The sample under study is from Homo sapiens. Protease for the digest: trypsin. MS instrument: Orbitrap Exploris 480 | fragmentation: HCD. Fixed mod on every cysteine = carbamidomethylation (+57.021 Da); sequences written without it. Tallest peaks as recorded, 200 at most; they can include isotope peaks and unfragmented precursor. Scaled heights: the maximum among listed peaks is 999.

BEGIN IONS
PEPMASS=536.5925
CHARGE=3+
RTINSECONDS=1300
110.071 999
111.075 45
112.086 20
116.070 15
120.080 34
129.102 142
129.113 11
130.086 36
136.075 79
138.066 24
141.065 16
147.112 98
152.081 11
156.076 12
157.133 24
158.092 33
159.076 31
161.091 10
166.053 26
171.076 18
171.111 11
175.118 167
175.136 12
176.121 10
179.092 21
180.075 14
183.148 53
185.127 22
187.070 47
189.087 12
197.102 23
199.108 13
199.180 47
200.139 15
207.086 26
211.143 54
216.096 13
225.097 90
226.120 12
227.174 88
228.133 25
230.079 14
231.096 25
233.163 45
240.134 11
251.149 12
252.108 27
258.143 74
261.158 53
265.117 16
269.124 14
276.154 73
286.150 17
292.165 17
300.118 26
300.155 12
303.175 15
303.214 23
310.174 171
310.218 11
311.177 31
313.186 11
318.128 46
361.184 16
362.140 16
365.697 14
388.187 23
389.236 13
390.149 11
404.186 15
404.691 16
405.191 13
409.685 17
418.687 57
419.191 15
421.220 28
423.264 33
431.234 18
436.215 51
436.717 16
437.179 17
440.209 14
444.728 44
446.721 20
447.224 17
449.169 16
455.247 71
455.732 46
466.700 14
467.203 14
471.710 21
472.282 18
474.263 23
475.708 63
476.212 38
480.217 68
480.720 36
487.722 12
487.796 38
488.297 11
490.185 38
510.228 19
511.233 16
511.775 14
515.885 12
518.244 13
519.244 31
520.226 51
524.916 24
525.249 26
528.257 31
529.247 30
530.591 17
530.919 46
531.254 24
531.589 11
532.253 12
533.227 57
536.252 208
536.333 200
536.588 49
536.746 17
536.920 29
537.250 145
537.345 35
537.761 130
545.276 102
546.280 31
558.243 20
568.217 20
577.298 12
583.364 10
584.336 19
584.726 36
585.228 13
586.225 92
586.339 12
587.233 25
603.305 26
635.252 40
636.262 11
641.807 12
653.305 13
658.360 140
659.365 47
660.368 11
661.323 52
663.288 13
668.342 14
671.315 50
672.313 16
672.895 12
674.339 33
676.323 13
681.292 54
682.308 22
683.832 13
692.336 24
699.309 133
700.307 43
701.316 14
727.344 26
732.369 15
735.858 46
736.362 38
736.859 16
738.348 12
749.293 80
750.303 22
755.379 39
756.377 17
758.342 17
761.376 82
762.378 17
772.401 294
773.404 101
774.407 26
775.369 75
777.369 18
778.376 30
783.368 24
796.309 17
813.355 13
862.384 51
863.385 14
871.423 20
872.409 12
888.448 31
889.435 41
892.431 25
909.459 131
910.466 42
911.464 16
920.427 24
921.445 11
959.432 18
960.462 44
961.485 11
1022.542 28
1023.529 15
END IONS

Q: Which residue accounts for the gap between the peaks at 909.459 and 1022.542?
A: The separation is 113.083, consistent with leucine or isoleucine (L/I) at residue mass 113.084.

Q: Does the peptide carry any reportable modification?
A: Negative.

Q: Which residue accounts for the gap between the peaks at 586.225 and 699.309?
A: Peak-to-peak difference 113.084; matches leucine or isoleucine (L/I), residue mass 113.084.

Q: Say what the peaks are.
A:
110.071,immonium H
111.075,immonium H isotope
112.086,immonium R-NH3
129.113,immonium R
158.092,y1-NH3
161.091,int(ST-CO)
171.076,int(ST-H2O)
175.118,y1
176.121,y1 isotope
189.087,int(ST)
197.102,a2
200.139,int(NL-CO)
207.086,b2-H2O
225.097,b2
228.133,int(NL)
231.096,int(TE)
251.149,int(LH)
252.108,int(HN)
286.150,y2-NH3
300.118,int(STE-H2O)
303.175,y2
318.128,int(STE)
409.685,b7-H2O(2+)
418.687,b7(2+)
419.191,b7(2+) isotope
431.234,y3
437.179,b4-H2O
446.721,y7-NH3(2+)
447.224,y7-NH3(2+) isotope
449.169,int(STEM)
466.700,b8-H2O(2+)
467.203,b8-H2O(2+) isotope
475.708,b8(2+)
476.212,b8(2+) isotope
511.233,int(EMLH)
511.775,y8(2+)
530.591,precursor-H2O(3+)
530.919,precursor-NH3(3+)
531.254,precursor-NH3(3+) isotope
531.589,precursor-NH3(3+) 2nd isotope
536.588,precursor(3+)
536.920,precursor(3+) isotope
545.276,y4
546.280,y4 isotope
568.217,b5-H2O
577.298,y9(2+)
586.225,b5
587.233,b5 isotope
653.305,b11(2+)
658.360,y5
659.365,y5 isotope
660.368,y5 2nd isotope
671.315,a6
672.313,a6 isotope
683.832,y11-NH3(2+)
692.336,y11(2+)
699.309,b6
700.307,b6 isotope
701.316,b6 2nd isotope
727.344,y12-NH3(2+)
735.858,y12(2+)
736.362,y12(2+) isotope
736.859,y12(2+) 2nd isotope
755.379,y6-NH3
756.377,y6-NH3 isotope
772.401,y6
773.404,y6 isotope
774.407,y6 2nd isotope
892.431,y7-NH3
909.459,y7
910.466,y7 isotope
911.464,y7 2nd isotope
1022.542,y8

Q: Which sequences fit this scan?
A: HSTEMLHNLNQQR
ID confidence: 0.99
Also possible: -

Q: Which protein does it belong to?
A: POZ-, AT hook-, and zinc finger-containing protein 1 (PATZ1, Q9HBE1), residues 22 to 34.